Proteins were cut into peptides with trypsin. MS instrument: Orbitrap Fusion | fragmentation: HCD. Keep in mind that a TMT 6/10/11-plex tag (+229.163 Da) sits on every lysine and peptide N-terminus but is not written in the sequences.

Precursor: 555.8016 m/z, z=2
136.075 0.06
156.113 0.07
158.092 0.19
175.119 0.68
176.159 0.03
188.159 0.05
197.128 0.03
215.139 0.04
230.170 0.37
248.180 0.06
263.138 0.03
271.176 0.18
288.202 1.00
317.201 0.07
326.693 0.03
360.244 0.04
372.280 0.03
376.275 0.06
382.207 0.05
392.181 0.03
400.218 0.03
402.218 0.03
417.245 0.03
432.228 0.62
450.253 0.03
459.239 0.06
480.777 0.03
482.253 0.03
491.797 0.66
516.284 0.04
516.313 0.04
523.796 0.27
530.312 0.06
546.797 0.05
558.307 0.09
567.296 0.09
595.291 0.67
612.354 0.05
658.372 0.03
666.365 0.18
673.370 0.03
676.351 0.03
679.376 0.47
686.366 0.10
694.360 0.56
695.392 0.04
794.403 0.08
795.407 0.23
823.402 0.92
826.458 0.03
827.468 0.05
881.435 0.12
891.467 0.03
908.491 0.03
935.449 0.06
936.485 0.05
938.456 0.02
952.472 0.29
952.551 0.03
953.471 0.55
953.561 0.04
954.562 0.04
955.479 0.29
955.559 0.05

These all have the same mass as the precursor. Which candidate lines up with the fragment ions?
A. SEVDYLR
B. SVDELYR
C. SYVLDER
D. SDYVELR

SDYVELR, labeled D. A count of matched b and y ions gives 6 for A, 4 for B, 4 for C and 12 for D.

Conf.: 99%
Peak annotations: 288.202 y2, 823.402 b5, 175.119 y1, 595.291 b3, 432.228 b2, 694.360 b4, 679.376 y5, 230.170 intact tag, 795.407 a5, 158.092 y1-NH3, 666.365 a4, 271.176 y2-NH3, 567.296 a3, 794.403 y6, 317.201 b1, 136.075 Y immonium, 936.485 b6, 546.797 prec-H2O²⁺, 516.313 y4, 417.245 y3, 263.138 YV internal, 676.351 b4-H2O, 392.181 YVE internal, 400.218 y3-NH3, 908.491 a6